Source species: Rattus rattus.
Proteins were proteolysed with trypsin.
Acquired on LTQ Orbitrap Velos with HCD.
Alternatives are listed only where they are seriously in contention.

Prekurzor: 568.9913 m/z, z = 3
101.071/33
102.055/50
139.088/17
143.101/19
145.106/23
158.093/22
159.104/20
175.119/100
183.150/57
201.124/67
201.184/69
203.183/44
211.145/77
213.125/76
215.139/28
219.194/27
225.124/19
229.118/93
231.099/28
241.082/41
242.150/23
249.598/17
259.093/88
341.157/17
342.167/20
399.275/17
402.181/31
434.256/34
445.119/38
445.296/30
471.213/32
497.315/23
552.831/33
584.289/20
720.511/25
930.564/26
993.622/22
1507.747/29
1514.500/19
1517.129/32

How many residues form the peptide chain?
11 residues.

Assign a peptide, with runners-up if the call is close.
[+42.0106]-AVEELQC[+57.0215]IIK[+304.2054]R (prob. 99%)

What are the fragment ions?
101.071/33 immonium Q
102.055/50 immonium E
139.088/17 ?
143.101/19 ?
145.106/23 ?
158.093/22 y1-17
159.104/20 ?
175.119/100 y1
183.150/57 ?
201.124/67 ?
201.184/69 ?
203.183/44 ?
211.145/77 ?
213.125/76 b2
215.139/28 ?
219.194/27 ?
225.124/19 ?
229.118/93 ?
231.099/28 ?
241.082/41 ?
242.150/23 ?
249.598/17 ?
259.093/88 ?
341.157/17 ?
342.167/20 b3
399.275/17 ?
402.181/31 int. LQC[+57.0215]
434.256/34 ?
445.119/38 ?
445.296/30 ?
471.213/32 b4
497.315/23 y5^2
552.831/33 y6-17^2
584.289/20 b5
720.511/25 y3
930.564/26 ?
993.622/22 y5
1507.747/29 ?
1514.500/19 ?
1517.129/32 ?

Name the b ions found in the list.
b2, b3, b4 and b5.

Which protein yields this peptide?
FKBP-associated protein, isoform CRA_a (Glmn, A6KPI8, Rattus norvegicus), residues 2 to 12.

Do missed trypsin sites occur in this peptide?
Total missed: 1 (after K10).